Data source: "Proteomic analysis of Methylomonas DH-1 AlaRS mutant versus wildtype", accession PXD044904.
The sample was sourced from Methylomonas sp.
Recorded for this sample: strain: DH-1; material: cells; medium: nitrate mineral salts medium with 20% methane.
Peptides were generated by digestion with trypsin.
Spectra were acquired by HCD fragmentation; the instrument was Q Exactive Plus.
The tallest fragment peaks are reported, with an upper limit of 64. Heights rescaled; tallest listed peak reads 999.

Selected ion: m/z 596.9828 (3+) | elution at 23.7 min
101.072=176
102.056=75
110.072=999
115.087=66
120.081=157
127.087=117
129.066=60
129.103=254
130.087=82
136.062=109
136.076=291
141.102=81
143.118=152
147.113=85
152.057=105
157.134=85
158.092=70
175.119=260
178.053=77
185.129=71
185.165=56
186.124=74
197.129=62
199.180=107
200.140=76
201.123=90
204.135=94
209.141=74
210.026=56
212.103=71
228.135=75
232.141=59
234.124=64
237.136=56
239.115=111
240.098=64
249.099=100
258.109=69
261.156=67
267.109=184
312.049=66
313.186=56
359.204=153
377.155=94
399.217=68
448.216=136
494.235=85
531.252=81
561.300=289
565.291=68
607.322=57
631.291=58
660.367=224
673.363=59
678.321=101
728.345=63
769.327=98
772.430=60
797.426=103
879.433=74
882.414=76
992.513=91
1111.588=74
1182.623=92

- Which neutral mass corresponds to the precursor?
  The m/z less the proton mass (1.00728), all multiplied by 3, is 1787.927 Da.

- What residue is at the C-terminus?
  It is arginine (R).

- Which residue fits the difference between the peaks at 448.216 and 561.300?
  Difference 113.084, in line with leucine or isoleucine (L/I) (residue mass 113.084).

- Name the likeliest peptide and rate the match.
  HEQVLASGGLHVIGSER (99%)

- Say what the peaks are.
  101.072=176 immonium Q
102.056=75 immonium E
110.072=999 immonium H
115.087=66 n/a
120.081=157 n/a
127.087=117 n/a
129.066=60 n/a
129.103=254 n/a
130.087=82 n/a
136.062=109 n/a
136.076=291 n/a
141.102=81 n/a
143.118=152 n/a
147.113=85 n/a
152.057=105 n/a
157.134=85 internal LA-CO
158.092=70 y1-NH3
175.119=260 y1
178.053=77 n/a
185.129=71 internal LA
185.165=56 n/a
186.124=74 n/a
197.129=62 n/a
199.180=107 n/a
200.140=76 internal QV-CO
201.123=90 n/a
204.135=94 n/a
209.141=74 internal HV-CO
210.026=56 n/a
212.103=71 n/a
228.135=75 internal QV
232.141=59 n/a
234.124=64 n/a
237.136=56 internal HV
239.115=111 a2
240.098=64 internal EQ-H2O
249.099=100 b2-H2O
258.109=69 internal EQ
261.156=67 n/a
267.109=184 b2
312.049=66 n/a
313.186=56 n/a
359.204=153 n/a
377.155=94 b3-H2O
399.217=68 y7++
448.216=136 y4
494.235=85 b4
531.252=81 n/a
561.300=289 y5
565.291=68 b11++
607.322=57 b5
631.291=58 n/a
660.367=224 y6
673.363=59 n/a
678.321=101 n/a
728.345=63 n/a
769.327=98 n/a
772.430=60 n/a
797.426=103 y7
879.433=74 b9
882.414=76 n/a
992.513=91 b10
1111.588=74 y11
1182.623=92 y12

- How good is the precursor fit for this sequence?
  The m/z calculates to 596.9832, so the error is -0.7 ppm.